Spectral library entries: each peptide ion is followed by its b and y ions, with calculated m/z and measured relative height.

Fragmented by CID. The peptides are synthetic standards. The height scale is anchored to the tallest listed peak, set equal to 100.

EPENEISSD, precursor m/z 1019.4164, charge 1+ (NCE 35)
-----
{470.188, 12} <b4>,
{599.231, 19} <b5>,
{664.278, 19} <y6>,
{712.315, 100} <b6>,
{793.321, 6} <y7>,
{799.347, 44} <b7>,
{886.379, 31} <b8>
-----

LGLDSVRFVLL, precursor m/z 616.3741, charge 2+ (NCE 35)
-----
{245.186, 21} <y2>,
{399.224, 6} <b4>,
{444.751, 2} <b8++>,
{486.256, 3} <b5>,
{491.323, 3} <y4>,
{494.285, 45} <b9++>,
{531.321, 3} <y9++>,
{550.827, 100} <b10++>,
{559.832, 2} <y10++>,
{585.324, 4} <b6>,
{647.424, 10} <y5>,
{741.425, 7} <b7>,
{746.492, 4} <y6>,
{833.524, 7} <y7>,
{888.494, 4} <b8>,
{948.551, 8} <y8>,
{987.562, 80} <b9>,
{1100.646, 9} <b10>,
{1118.657, 1} <y10>
-----

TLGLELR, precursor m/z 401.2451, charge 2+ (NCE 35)
-----
{215.139, 31} <b2>,
{272.160, 3} <b3>,
{288.203, 3} <y2>,
{350.721, 2} <y6++>,
{385.245, 4} <b4>,
{417.246, 7} <y3>,
{514.287, 1} <b5>,
{530.330, 3} <y4>,
{587.351, 100} <y5>
-----

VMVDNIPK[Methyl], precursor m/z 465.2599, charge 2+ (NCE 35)
-----
{231.116, 27} <b2>,
{258.181, 13} <y2>,
{330.185, 4} <b3>,
{350.205, 3} <y6++>,
{371.265, 2} <y3>,
{415.726, 6} <y7++>,
{445.212, 3} <b4>,
{485.308, 4} <y4>,
{600.335, 16} <y5>,
{672.339, 7} <b6>,
{699.404, 100} <y6>,
{830.444, 6} <y7>
-----

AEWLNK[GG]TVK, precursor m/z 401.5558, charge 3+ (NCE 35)
-----
{147.113, 2} <y1>,
{201.087, 14} <b2>,
{246.181, 2} <y2>,
{295.187, 1} <y4++>,
{347.229, 4} <y3>,
{352.208, 5} <y5++>,
{387.166, 4} <b3>,
{408.751, 4} <y6++>,
{500.250, 2} <b4>,
{501.790, 100} <y7++>,
{566.311, 3} <y8++>,
{589.367, 2} <y4>,
{703.410, 3} <y5>
-----

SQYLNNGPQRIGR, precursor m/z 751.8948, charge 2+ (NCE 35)
-----
{216.098, 12} <b2>,
{232.140, 19} <y2>,
{345.224, 44} <y3>,
{363.722, 6} <y6++>,
{379.161, 62} <b3>,
{392.233, 12} <y7++>,
{449.254, 19} <y8++>,
{492.245, 19} <b4>,
{501.326, 19} <y4>,
{506.276, 19} <y9++>,
{562.818, 19} <y10++>,
{579.786, 12} <b10++>,
{606.288, 25} <b5>,
{629.384, 100} <y5>,
{636.328, 25} <b11++>,
{644.349, 69} <y11++>,
{664.839, 12} <b12++>,
{708.379, 44} <y12++>,
{720.331, 88} <b6>,
{726.437, 44} <y6>,
{777.353, 6} <b7>,
{783.458, 44} <y7>,
{897.501, 12} <y8>,
{1002.464, 6} <b9>,
{1011.544, 12} <y9>,
{1124.628, 12} <y10>,
{1158.565, 31} <b10>,
{1271.649, 50} <b11>,
{1328.671, 56} <b12>
-----

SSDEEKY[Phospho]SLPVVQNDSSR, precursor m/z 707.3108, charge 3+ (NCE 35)
-----
{262.151, 5} <y2>,
{349.183, 9} <y3>,
{353.659, 5} <y6++>,
{403.194, 9} <y7++>,
{419.141, 2} <b4>,
{452.728, 3} <y8++>,
{460.158, 2} <b7++>,
{464.210, 8} <y4>,
{501.254, 100} <y9++>,
{503.674, 8} <b8++>,
{548.183, 6} <b5>,
{557.796, 9} <y10++>,
{560.216, 21} <b9++>,
{578.253, 28} <y5>,
{601.312, 5} <y11++>,
{608.742, 14} <b10++>,
{658.276, 42} <b11++>,
{676.278, 24} <b6>,
{722.827, 2} <y12++>,
{771.840, 16} <b13++>,
{786.875, 4} <y13++>,
{805.380, 24} <y7>,
{828.861, 11} <b14++>,
{851.396, 10} <y14++>,
{886.375, 7} <b15++>,
{904.448, 8} <y8>,
{915.917, 3} <y15++>,
{919.308, 3} <b7>,
{929.891, 9} <b16++>,
{973.407, 7} <b17++>,
{1001.501, 42} <y9>,
{1006.340, 7} <b8>,
{1114.585, 1} <y10>,
{1119.424, 56} <b9>,
{1315.545, 8} <b11>
-----

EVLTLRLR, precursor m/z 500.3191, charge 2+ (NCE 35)
-----
{175.119, 16} <y1>,
{229.118, 12} <b2>,
{279.198, 2} <y4++>,
{288.203, 11} <y2>,
{329.722, 5} <y5++>,
{342.202, 2} <b3>,
{356.721, 2} <b6++>,
{386.264, 20} <y6++>,
{413.263, 3} <b7++>,
{435.798, 100} <y7++>,
{443.250, 7} <b4>,
{444.304, 9} <y3>,
{557.388, 6} <y4>,
{658.436, 13} <y5>,
{712.435, 13} <b6>,
{771.520, 11} <y6>,
{825.519, 20} <b7>,
{870.588, 2} <y7>
-----

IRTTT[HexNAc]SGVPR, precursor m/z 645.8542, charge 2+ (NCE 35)
-----
{270.192, 22} <b2>,
{272.172, 36} <y2>,
{371.240, 9} <y3>,
{410.214, 3} <y6++>,
{428.262, 20} <y4>,
{472.288, 1} <b4>,
{510.272, 2} <b8++>,
{515.294, 22} <y5>,
{558.798, 2} <b9++>,
{589.312, 26} <y9++>,
{776.415, 5} <b5>,
{819.421, 14} <y6>,
{863.447, 4} <b6>,
{920.468, 31} <y7>,
{1019.537, 100} <b8>,
{1021.516, 98} <y8>,
{1116.589, 28} <b9>
-----

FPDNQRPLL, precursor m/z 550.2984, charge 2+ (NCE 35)
-----
{245.186, 5} <y2>,
{342.239, 9} <y3>,
{360.155, 5} <b3>,
{428.209, 3} <b7++>,
{474.198, 2} <b4>,
{476.764, 100} <y8++>,
{484.751, 23} <b8++>,
{498.340, 12} <y4>,
{602.257, 3} <b5>,
{626.398, 6} <y5>,
{740.441, 12} <y6>,
{758.358, 13} <b6>,
{855.468, 24} <y7>,
{952.521, 5} <y8>
-----

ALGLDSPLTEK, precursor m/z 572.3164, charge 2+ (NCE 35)
-----
{185.128, 13} <b2>,
{242.150, 16} <b3>,
{276.155, 2} <y2>,
{355.234, 16} <b4>,
{377.203, 5} <y3>,
{470.261, 16} <b5>,
{480.256, 13} <y9++>,
{536.798, 8} <y10++>,
{557.293, 5} <b6>,
{587.340, 11} <y5>,
{654.346, 1} <b7>,
{674.372, 32} <y6>,
{767.430, 4} <b8>,
{789.399, 93} <y7>,
{868.477, 3} <b9>,
{902.483, 11} <y8>,
{959.504, 100} <y9>,
{997.520, 3} <b10>
-----

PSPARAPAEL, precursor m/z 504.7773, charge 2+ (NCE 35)
-----
{185.092, 17} <b2>,
{374.709, 1} <b8++>,
{412.735, 100} <y8++>,
{429.234, 6} <y4>,
{439.230, 51} <b9++>,
{456.251, 7} <y9++>,
{580.320, 5} <b6>,
{656.373, 2} <y6>,
{727.410, 2} <y7>,
{748.410, 4} <b8>,
{824.462, 65} <y8>,
{877.453, 8} <b9>,
{911.495, 5} <y9>
-----

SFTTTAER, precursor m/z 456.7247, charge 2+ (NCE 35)
-----
{175.119, 21} <y1>,
{235.108, 33} <b2>,
{304.162, 4} <y2>,
{336.155, 12} <b3>,
{339.674, 9} <y6++>,
{375.199, 10} <y3>,
{413.209, 5} <y7++>,
{437.203, 5} <b4>,
{476.246, 13} <y4>,
{538.251, 4} <b5>,
{577.294, 22} <y5>,
{609.288, 10} <b6>,
{678.342, 100} <y6>,
{738.330, 5} <b7>
-----